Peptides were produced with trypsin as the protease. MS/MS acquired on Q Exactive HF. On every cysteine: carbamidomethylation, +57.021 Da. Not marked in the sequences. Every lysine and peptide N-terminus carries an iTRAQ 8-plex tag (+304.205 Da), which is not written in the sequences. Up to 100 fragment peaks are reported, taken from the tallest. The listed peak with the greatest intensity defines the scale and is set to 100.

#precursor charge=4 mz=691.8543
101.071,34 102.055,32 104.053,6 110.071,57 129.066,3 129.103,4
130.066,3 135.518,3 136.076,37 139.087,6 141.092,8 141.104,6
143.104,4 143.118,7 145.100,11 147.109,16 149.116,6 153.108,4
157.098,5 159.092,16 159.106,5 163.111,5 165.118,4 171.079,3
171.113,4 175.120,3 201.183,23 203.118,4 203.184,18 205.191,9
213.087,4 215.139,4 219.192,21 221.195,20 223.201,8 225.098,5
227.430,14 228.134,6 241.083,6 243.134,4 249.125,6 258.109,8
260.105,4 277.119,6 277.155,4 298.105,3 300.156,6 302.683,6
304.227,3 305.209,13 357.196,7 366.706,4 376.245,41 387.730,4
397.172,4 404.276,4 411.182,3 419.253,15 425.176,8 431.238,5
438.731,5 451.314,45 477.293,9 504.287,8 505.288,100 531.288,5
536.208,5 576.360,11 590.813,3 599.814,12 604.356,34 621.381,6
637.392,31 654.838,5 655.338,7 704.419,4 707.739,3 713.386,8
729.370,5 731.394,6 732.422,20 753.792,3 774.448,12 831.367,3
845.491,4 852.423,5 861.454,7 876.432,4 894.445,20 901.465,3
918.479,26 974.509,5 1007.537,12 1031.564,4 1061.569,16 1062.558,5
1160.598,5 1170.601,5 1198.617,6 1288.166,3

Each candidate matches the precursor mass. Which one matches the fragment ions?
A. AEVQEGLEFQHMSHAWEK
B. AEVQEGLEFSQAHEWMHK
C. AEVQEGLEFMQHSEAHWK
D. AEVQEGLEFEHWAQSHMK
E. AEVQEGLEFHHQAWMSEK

C; AEVQEGLEFMQHSEAHWK. b and y ion matches: 13 for A, 10 for B, 19 for C, 10 for D and 10 for E.

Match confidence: 99%
Ion assignments: y1 451.314 | y2 637.392 | y3 774.448 | y3^2+ 387.730 | y4 845.491 | y6 1061.569 | y6^2+ 531.288 | y7 1198.617 | y7^2+ 599.814 | y9^2+ 729.370 | b1 376.245 | b2 505.288 | b3 604.356 | b4 732.422 | b5 861.454 | b6 918.479 | b7 1031.564 | b8 1160.598 | b12^2+ 852.423 | y7-18^2+ 590.813 | y8-18^2+ 654.838 | y8-17^2+ 655.338 | b6-17 901.465 | a2 477.293 | a3 576.360 | a4 704.419 | int. GL-28 143.118 | int. GL 171.113 | int. LE-28 215.139 | int. HS 225.098 | int. VQ 228.134 | int. LE 243.134 | int. QE 258.109 | int. MQ 260.105 | int. EF 277.119 | int. EGL 300.156 | int. HSEA 425.176 | Q immonium 101.071 | E immonium 102.055 | M immonium 104.053 | H immonium 110.071 | W immonium 159.092 | cleaved tag 305.209